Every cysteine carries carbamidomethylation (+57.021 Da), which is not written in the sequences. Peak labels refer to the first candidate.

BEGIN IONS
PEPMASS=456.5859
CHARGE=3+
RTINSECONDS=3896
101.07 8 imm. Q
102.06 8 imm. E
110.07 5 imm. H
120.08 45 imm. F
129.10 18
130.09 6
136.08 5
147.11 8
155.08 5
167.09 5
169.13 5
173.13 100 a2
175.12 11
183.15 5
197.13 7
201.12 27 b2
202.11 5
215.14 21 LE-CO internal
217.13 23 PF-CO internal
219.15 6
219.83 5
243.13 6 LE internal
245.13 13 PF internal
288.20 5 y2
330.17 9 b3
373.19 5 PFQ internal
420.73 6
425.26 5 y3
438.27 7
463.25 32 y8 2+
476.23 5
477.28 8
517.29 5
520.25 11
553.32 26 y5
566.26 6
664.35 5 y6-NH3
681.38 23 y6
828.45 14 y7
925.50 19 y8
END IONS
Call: SLELPFQGAHRL
How sure: 99%
Mods: none
Molecular formula: C62H98N18O17
Theoretical neutral mass: 1366.7357 Da
Matched intensity: 74%
Backbone bonds with an ion: 8 of 11
Species: Homo sapiens
Observed mass: 1366.736 Da
Residues the ladder does not order: S1-L2, G8-A9, R11-L12

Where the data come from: organism=Homo sapiens. Sample conditions: material: frontal cortex; clinical group: normal. Proteolysis was carried out with trypsin. These are HCD spectra acquired on Q Exactive HF.